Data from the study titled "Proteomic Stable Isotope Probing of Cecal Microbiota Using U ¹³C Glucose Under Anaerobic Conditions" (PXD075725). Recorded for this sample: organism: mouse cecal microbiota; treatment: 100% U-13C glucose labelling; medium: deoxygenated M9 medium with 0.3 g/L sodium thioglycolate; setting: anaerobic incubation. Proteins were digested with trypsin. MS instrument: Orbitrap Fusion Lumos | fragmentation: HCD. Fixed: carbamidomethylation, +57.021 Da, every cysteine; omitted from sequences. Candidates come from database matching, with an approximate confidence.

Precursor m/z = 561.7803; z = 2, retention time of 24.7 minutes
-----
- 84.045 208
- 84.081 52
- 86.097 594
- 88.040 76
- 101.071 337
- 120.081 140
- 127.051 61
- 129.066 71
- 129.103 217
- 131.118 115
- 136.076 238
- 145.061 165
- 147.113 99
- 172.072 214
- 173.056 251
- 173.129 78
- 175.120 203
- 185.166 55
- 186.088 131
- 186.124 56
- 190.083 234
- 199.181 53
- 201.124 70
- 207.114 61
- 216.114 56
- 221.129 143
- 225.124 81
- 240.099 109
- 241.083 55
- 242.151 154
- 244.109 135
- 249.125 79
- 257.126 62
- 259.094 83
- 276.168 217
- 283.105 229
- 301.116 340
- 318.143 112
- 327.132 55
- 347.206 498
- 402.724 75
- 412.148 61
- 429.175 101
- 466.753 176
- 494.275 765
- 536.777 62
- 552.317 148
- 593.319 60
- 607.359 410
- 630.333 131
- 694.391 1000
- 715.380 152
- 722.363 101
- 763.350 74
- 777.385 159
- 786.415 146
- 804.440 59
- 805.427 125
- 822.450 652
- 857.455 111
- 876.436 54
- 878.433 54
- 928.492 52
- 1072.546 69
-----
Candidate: DGQQSLFATR (prob. 0.99)
Modified residues: none
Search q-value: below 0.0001
Measured neutral mass: 1121.546 Da
Fragment ions: [(84.045, "imm. Q-NH3"), (86.097, "imm. L/I"), (88.040, "a1"), (101.071, "imm. Q"), (120.081, "imm. F"), (145.061, "a2"), (173.056, "b2"), (173.129, "SL-CO internal"), (175.120, "y1"), (186.088, "GQ internal"), (201.124, "SL internal"), (257.126, "QQ internal"), (276.168, "y2"), (283.105, "b3-H2O"), (301.116, "b3"), (347.206, "y3"), (402.724, "y7-H2O²⁺"), (412.148, "b4-NH3"), (429.175, "b4"), (466.753, "y8-H2O²⁺"), (494.275, "y4"), (607.359, "y5"), (694.391, "y6"), (804.440, "y7-H2O"), (805.427, "y7-NH3"), (822.450, "y7")]